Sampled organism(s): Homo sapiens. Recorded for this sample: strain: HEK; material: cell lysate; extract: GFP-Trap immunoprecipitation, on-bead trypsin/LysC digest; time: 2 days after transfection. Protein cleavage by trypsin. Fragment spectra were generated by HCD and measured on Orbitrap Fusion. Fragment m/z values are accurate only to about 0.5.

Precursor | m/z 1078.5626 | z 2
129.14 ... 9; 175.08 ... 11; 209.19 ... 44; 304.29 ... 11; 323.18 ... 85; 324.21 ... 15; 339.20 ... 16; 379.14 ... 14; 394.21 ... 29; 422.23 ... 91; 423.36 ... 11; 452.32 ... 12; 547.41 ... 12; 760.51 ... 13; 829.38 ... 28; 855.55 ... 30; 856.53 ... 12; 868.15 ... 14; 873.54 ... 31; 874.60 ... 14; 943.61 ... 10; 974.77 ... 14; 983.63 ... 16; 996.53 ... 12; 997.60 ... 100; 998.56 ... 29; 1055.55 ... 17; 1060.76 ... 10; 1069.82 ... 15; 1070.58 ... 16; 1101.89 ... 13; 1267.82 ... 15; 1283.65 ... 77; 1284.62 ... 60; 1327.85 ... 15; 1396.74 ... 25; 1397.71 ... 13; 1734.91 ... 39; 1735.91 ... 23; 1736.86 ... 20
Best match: AHNVPLKLPMPEPGELEER, 0.99
Mods: none | Elemental formula: C95H154N26O29S | Mass error: +0.5 ppm | Explained intensity: 68% | Cleavages seen: 9 of 18 | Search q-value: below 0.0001 | Order taken from the database: A1-H2, P5-K7, P9-M10, P11-E12, P13-E17
Peak assignments: 175.08 = y1+; 304.29 = y2+; 829.38 = y7+; 1055.55 = y9+; 1283.65 = y11+; 1396.74 = y12+; 1734.91 = y15+; 868.15 = y15++; 974.77 = y17++; 209.19 = b2+; 323.18 = b3+; 422.23 = b4+; 760.51 = b7+; 873.54 = b8+; 1327.85 = b12+; 855.55 = b8-H2O+; 394.21 = a4+; 1069.82 = precursor-H2O++; 423.36 = b4+ iso1; 874.60 = b8+ iso1; 1284.62 = y11+ iso1; 1397.71 = y12+ iso1; 1735.91 = y15+ iso1